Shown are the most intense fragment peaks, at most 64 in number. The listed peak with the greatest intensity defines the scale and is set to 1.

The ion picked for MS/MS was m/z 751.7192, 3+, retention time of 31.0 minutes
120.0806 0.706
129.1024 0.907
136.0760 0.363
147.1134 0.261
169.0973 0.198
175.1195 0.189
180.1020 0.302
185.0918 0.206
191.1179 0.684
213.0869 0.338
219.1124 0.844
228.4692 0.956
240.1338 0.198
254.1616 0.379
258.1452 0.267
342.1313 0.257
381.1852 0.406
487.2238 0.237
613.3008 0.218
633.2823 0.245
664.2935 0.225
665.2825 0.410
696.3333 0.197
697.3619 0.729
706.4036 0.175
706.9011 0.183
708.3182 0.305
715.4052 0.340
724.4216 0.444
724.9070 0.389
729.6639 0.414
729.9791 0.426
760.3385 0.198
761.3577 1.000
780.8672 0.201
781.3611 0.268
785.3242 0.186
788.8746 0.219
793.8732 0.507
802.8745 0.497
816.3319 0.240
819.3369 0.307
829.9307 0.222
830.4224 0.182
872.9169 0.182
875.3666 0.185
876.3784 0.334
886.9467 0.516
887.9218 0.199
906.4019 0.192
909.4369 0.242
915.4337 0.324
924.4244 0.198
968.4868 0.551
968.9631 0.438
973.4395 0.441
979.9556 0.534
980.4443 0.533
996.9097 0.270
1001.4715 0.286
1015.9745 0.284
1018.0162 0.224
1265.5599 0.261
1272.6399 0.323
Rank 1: AFVYNSSLVSHQEIHHKEK
Match confidence: very likely
Modified residues: none
Explained intensity: 27%
Bonds covered: 6 of 18
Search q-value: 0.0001
From protein: Zinc finger and SCAN domain-containing protein 12 (ZSCAN12, O43309)
Residues: 422-440
Residues the ladder does not order: A1-F2, S6-V9, S10-E18
Annotated peaks: y1-H2O (129.1024); b2 (219.1124); immonium F (120.0806); a2 (191.1179); y16++ (968.4868); y15++ (886.9467); b6-NH3 (665.2825); immonium Y (136.0760); y10 (1272.6399); y2-H2O (258.1452); y1 (147.1134); y17++ (1018.0162); y14++ (829.9307)

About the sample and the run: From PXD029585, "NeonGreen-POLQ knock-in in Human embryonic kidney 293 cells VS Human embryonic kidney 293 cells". Sample organism: Homo sapiens. Sample conditions: strain: HEK-293T; material: nuclear extract; extract: mNeonGreen-Trap immunoprecipitation. Protein digestion was performed with trypsin. Spectra were acquired by HCD fragmentation; the instrument was Orbitrap Exploris 480.